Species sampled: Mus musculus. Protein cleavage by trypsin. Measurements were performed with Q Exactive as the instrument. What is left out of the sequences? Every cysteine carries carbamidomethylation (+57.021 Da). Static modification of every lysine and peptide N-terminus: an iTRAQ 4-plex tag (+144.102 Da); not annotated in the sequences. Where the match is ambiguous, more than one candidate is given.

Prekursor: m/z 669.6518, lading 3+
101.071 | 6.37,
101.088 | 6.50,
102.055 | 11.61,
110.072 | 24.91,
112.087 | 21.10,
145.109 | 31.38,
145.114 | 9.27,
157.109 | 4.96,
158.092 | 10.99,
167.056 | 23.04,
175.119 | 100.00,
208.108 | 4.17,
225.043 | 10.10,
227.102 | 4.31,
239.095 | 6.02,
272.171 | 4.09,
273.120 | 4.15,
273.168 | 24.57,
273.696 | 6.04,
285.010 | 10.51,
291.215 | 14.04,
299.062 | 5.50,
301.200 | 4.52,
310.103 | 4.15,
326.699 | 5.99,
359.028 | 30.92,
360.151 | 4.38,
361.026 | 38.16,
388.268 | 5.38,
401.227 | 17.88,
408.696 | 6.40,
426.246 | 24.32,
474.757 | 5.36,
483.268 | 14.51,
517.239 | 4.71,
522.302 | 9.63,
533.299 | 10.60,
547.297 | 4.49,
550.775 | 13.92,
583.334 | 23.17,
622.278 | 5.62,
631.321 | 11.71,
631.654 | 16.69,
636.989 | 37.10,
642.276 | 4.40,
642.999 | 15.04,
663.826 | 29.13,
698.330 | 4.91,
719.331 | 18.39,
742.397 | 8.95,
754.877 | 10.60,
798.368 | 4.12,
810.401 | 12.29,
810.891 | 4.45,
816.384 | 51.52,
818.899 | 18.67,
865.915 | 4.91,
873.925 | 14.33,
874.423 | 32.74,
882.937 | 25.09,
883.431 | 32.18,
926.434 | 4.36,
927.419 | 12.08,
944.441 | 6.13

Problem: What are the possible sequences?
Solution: QQLS(+79.97)PERQPPSSASDR
P(correct): 99%

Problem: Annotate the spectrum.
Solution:
mz,ion
101.071,imm Q
102.055,imm E
112.087,imm R-NH3
145.109,cleaved tag
157.109,y1-H2O
158.092,y1-NH3
175.119,y1
227.102,int. PE
273.120,y2-NH3
273.168,b1
360.151,y3-NH3
401.227,b2
408.696,y8++
483.268,b7-H3PO4++
517.239,y5-H2O
547.297,b8-H3PO4++
550.775,y10++
583.334,b4-H3PO4
622.278,y6
636.989,prec-H3PO4+++
663.826,y12++
698.330,y13-H3PO4++
719.331,y7
754.877,y14-H3PO4++
798.368,y8-H2O
816.384,y8
818.899,y15-H3PO4++
926.434,y9-H2O
927.419,y9-NH3
944.441,y9

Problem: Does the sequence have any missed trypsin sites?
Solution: The count is 1, after R7.

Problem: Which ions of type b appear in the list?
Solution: b1 and b2.

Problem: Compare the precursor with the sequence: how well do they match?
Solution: m/z (calc) = 669.6520; error = -0.2 ppm.

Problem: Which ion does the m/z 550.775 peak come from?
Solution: The peak at m/z 550.775 belongs to y10++, i.e. the last 10 residues (RQPPSSASDR), charge 2+.